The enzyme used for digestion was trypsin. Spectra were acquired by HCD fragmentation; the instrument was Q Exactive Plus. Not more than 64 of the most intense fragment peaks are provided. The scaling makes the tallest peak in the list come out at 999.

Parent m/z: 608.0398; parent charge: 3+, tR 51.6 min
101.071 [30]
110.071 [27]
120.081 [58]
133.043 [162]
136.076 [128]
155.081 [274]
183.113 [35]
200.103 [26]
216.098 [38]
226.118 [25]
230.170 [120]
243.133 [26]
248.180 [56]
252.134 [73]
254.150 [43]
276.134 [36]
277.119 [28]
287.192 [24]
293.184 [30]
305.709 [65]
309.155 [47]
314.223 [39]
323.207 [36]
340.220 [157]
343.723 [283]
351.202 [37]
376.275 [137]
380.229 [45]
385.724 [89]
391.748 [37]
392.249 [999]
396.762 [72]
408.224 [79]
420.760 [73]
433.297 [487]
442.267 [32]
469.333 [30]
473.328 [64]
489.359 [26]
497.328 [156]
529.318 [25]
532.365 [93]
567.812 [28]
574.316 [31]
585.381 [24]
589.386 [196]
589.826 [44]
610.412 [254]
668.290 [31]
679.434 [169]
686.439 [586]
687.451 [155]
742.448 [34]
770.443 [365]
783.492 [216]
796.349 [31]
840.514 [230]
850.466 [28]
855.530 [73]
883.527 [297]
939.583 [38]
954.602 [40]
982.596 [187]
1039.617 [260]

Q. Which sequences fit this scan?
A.
* [TMT6plex]-GPILC[Carbamidomethyl]LVGPPGVGK[TMT6plex] - 99%

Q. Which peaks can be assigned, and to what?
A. 133.043 is immonium C(cam) | 155.081 is int GP | 230.170 is whole tag | 252.134 is int GPP | 254.150 is int VGP | 287.192 is b(1) | 309.155 is int GPPG | 343.723 is y(5)^2 | 351.202 is int VGPP | 376.275 is y(1) | 392.249 is y(6)^2 | 408.224 is int PPGVG | 420.760 is y(7)^2 | 433.297 is y(2) | 469.333 is a(3) | 497.328 is b(3) | 532.365 is y(3) | 589.386 is y(4) | 610.412 is b(4) | 686.439 is y(5) | 742.448 is a(5) | 770.443 is b(5) | 783.492 is y(6) | 840.514 is y(7) | 855.530 is a(6) | 883.527 is b(6) | 939.583 is y(8) | 954.602 is a(7) | 982.596 is b(7) | 1039.617 is b(8)

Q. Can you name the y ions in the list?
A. y1, y2, y3, y4, y5, y6, y7 and y8.